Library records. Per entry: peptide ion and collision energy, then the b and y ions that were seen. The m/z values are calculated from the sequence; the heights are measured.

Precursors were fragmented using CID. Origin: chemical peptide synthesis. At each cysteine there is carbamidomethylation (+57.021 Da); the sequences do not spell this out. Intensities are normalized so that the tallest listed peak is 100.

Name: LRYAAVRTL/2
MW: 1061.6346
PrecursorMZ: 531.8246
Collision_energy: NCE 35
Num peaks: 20
233.1496 2 y2
270.1924 6 b2
280.1818 1 y5²⁺
288.1686 1 b5²⁺
337.7029 1 b6²⁺
389.2507 2 y3
397.2320 1 y7²⁺
415.7534 19 b7²⁺
433.2558 2 b3
475.2825 100 y8²⁺
488.3191 4 y4
504.2929 65 b4
559.3562 4 y5
575.3300 3 b5
630.3933 6 y6
674.3984 8 b6
793.4567 17 y7
830.4995 1 b7
931.5472 3 b8
949.5578 1 y8

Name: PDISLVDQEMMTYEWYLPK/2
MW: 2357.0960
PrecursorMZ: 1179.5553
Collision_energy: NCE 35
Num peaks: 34
326.1711 1 b3
357.2496 10 y3
413.2031 6 b4
520.3130 8 y4
526.2871 14 b5
625.3555 31 b6
681.3171 3 y10²⁺
706.3923 26 y5
740.3825 25 b7
745.8384 1 y11²⁺
835.4349 40 y6
867.3811 2 y13²⁺
868.4411 13 b8
916.9153 11 y14²⁺
973.4573 3 y15²⁺
997.4836 32 b9
998.4982 54 y7
1016.9734 9 y16²⁺
1073.5154 5 y17²⁺
1099.5459 72 y8
1128.5242 26 b10
1131.0289 5 y18²⁺
1230.5863 53 y9
1259.5647 20 b11
1360.6123 18 b12
1361.6268 68 y10
1490.6694 57 y11
1523.6757 7 b13
1618.7280 49 y12
1652.7183 25 b14
1733.7550 100 y13
1832.8234 40 y14
1838.7976 11 b15
1945.9075 8 y15

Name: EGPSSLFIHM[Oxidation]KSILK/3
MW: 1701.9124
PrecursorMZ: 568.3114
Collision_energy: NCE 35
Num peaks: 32
187.0713 1 b2
187.1441 1 y3²⁺
260.1969 3 y2
284.1241 1 b3
294.7076 1 y5²⁺
368.2253 11 y6²⁺
371.1561 1 b4
373.2809 2 y3
436.7548 25 y7²⁺
458.1881 1 b5
460.3130 5 y4
493.2968 33 y8²⁺
566.8310 13 y9²⁺
571.2722 1 b6
588.4079 3 y5
622.3106 3 b11²⁺
623.3730 100 y10²⁺
666.8890 55 y11²⁺
710.4050 24 y12²⁺
718.3406 2 b7
722.3687 2 b13²⁺
735.4433 5 y6
758.9315 20 y13²⁺
778.9107 9 b14²⁺
787.4421 4 y14²⁺
831.4247 1 b8
872.5023 2 y7
968.4836 1 b9
985.5863 1 y8
1115.5190 1 b10
1132.6547 1 y9
1332.7708 1 y11

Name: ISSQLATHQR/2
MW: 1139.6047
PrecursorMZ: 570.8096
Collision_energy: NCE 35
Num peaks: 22
175.1190 5 y1
201.1234 5 b2
288.1554 1 b3
303.1775 28 y2
306.6642 1 y5²⁺
363.2063 4 y6²⁺
416.2140 15 b4
427.2356 7 y7²⁺
440.2365 34 y3
470.7516 100 y8²⁺
514.2676 67 y9²⁺
529.2980 16 b5
541.2841 55 y4
600.3351 4 b6
612.3212 81 y5
701.3828 4 b7
725.4053 49 y6
838.4418 19 b8
853.4639 12 y7
940.4959 13 y8
966.5003 11 b9
1027.5280 2 y9

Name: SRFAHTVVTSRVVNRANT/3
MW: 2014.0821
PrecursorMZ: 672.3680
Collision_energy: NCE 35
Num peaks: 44
231.1270 1 y4²⁺
234.1084 4 y2
244.1404 11 b2
288.1484 2 y5²⁺
300.1561 5 b5²⁺
305.1456 1 y3
350.6799 17 b6²⁺
387.2169 5 y7²⁺
391.2088 17 b3
400.2141 15 b7²⁺
449.7483 10 b8²⁺
461.2467 6 y4
462.2459 13 b4
465.2674 6 y8²⁺
500.2722 11 b9²⁺
543.7881 13 b10²⁺
559.3073 34 y10²⁺
575.2896 18 y5
599.3049 25 b5
608.8415 34 y11²⁺
621.8387 55 b11²⁺
658.3757 34 y12²⁺
674.3580 1 y6
700.3525 15 b6
708.8995 17 y13²⁺
720.9072 18 b13²⁺
773.4265 22 y7
777.4290 29 y14²⁺
777.9286 29 b14²⁺
799.4210 12 b7
812.9475 33 y15²⁺
855.9792 19 b15²⁺
886.4818 100 y16²⁺
891.4977 17 b16²⁺
898.4894 16 b8
929.5275 5 y8
948.5192 41 b17²⁺
964.5323 2 y17²⁺
999.5370 11 b9
1016.5596 3 y9
1086.5691 3 b10
1117.6073 3 y10
1216.6757 1 y11
1416.7917 1 y13

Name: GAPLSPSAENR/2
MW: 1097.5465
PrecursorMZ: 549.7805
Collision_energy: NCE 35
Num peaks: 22
175.1190 1 y1
226.1186 1 b3
289.1619 1 y2
337.1668 1 y6²⁺
339.2027 4 b4
380.6828 1 y7²⁺
418.2045 1 y3
426.2347 17 b5
437.2249 1 y8²⁺
485.7513 100 y9²⁺
489.2416 1 y4
521.2698 1 y10²⁺
523.2875 1 b6
576.2736 1 y5
610.3195 1 b7
673.3264 28 y6
681.3566 1 b8
760.3584 13 y7
810.3992 1 b9
873.4424 1 y8
924.4421 1 b10
970.4952 1 y9

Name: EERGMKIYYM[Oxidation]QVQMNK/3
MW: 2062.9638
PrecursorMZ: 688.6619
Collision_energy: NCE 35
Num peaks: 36
208.1004 1 b3²⁺
259.0925 2 b2
261.1557 9 y2
302.1314 7 b5²⁺
310.1653 2 y5²⁺
366.1789 2 b6²⁺
374.1945 3 y6²⁺
392.1962 10 y3
415.1936 13 b3
422.7209 11 b7²⁺
472.2150 3 b4
504.2526 8 b8²⁺
520.2548 11 y4
529.2439 4 y8²⁺
603.2555 18 b5
610.7756 4 y9²⁺
619.3232 11 y5
659.3019 5 b10²⁺
667.3176 100 y10²⁺
723.3312 8 b11²⁺
731.3505 15 b6
731.3651 15 y11²⁺
747.3818 11 y6
772.8654 11 b12²⁺
796.8853 4 y12²⁺
825.3961 4 y13²⁺
836.8947 18 b13²⁺
844.4346 11 b7
894.4172 18 y7
902.4150 13 b14²⁺
1007.4979 5 b8
1057.4805 12 y8
1170.5612 2 b9
1220.5438 5 y9
1317.5966 1 b10
1333.6279 1 y10

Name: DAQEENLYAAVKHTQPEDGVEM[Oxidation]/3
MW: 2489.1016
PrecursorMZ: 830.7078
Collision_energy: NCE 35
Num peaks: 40
295.0958 5 y2
315.1299 4 b3
394.1642 1 y3
444.1725 6 b4
451.1857 4 y4
566.2126 6 y5
573.2151 5 b5
643.7877 4 y11²⁺
687.2580 2 b6
693.3219 5 y12²⁺
695.2552 2 y6
728.8405 11 y13²⁺
735.3546 1 b13²⁺
764.3590 10 y14²⁺
792.3080 29 y7
800.3421 7 b7
845.8907 9 y15²⁺
849.9077 7 b15²⁺
898.4341 1 b16²⁺
902.4327 8 y16²⁺
920.3666 2 y8
959.4542 25 y17²⁺
962.9554 4 b17²⁺
963.4054 6 b8
1020.4689 15 b18²⁺
1021.4142 5 y9
1023.9755 38 y18²⁺
1034.4425 6 b9
1048.9796 3 b19²⁺
1088.4968 96 y19²⁺
1098.5138 55 b20²⁺
1105.4796 6 b10
1152.5261 18 y20²⁺
1158.4731 2 y10
1163.0352 100 b21²⁺
1204.5481 4 b11
1286.5681 1 y11
1385.6366 1 y12
1527.7108 1 y14
1698.8082 1 b15

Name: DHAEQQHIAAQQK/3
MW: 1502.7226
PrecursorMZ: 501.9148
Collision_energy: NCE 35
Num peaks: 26
147.1128 2 y1
237.6372 1 y4²⁺
253.0931 16 b2
275.1714 3 y2
324.1302 7 b3
355.1486 1 b6²⁺
398.2272 5 y7²⁺
403.2299 2 y3
423.6781 100 b7²⁺
453.1729 6 b4
462.2565 4 y8²⁺
474.2671 10 y4
480.2201 13 b8²⁺
515.7387 2 b9²⁺
526.2858 2 y9²⁺
545.3042 34 y5
551.2573 1 b10²⁺
590.8071 12 y10²⁺
615.2865 6 b11²⁺
626.3256 43 y11²⁺
658.3882 17 y6
679.3158 7 b12²⁺
709.2900 3 b6
795.4471 1 y7
846.3489 5 b7
1101.5072 1 b10

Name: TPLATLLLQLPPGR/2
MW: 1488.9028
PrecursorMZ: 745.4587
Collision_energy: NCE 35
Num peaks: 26
232.1404 1 y2
312.1918 1 b3
329.1932 2 y3
383.2289 1 b4
426.2459 100 y4
447.2820 1 y8²⁺
484.2766 1 b5
539.3300 13 y5
554.3478 1 y10²⁺
597.3607 2 b6
646.4084 1 y12²⁺
667.3886 8 y6
694.9348 1 y13²⁺
710.4447 5 b7
780.4727 8 y7
823.5287 5 b8
893.5567 6 y8
951.5873 13 b9
1006.6407 2 y9
1064.6714 92 b10
1107.6885 3 y10
1161.7241 2 b11
1178.7256 1 y11
1258.7770 1 b12
1291.8097 1 y12
1315.7983 1 b13

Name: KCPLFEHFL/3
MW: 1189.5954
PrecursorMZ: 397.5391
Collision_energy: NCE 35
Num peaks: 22
132.1019 3 y1
145.0701 1 b2²⁺
193.5965 1 b3²⁺
250.1385 11 b4²⁺
273.1396 2 y4²⁺
279.1703 2 y2
289.1329 2 b2
323.6727 19 b5²⁺
346.6738 39 y5²⁺
386.1856 15 b3
388.1940 44 b6²⁺
403.2158 1 y6²⁺
416.2292 4 y3
451.7422 2 y7²⁺
456.7234 1 b7²⁺
499.2697 52 b4
530.2577 25 b8²⁺
545.2719 48 y4
646.3381 100 b5
692.3402 27 y5
775.3807 1 b6
805.4243 1 y6

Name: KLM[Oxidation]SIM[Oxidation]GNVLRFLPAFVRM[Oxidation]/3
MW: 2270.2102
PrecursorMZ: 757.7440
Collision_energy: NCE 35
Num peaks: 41
242.1863 9 b2
295.1725 4 b5²⁺
320.1678 9 y5²⁺
322.1544 6 y2
389.2217 6 b3
397.2010 7 b7²⁺
421.2228 2 y3
425.2362 6 y7²⁺
454.2224 17 b8²⁺
476.2537 4 b4
560.2986 11 b10²⁺
568.2912 13 y4
589.3378 18 b5
633.3630 20 y10²⁺
638.3492 15 b11²⁺
639.3283 25 y5
682.8972 34 y11²⁺
711.8834 25 b12²⁺
768.4255 39 b13²⁺
768.4294 39 y13²⁺
793.3947 7 b7
841.9471 44 y14²⁺
849.4651 10 y7
852.4704 16 b15²⁺
898.4891 28 y15²⁺
907.4376 15 b8
926.0046 12 b16²⁺
942.0051 88 y16²⁺
975.5388 23 b17²⁺
996.5335 23 y8
1006.5060 21 b9
1015.5228 88 y17²⁺
1053.5894 84 b18²⁺
1072.0648 100 y18²⁺
1119.5901 6 b10
1152.6346 2 y9
1265.7188 1 y10
1275.6912 2 b11
1535.8436 2 b13
1535.8516 2 y13
1795.9709 1 y15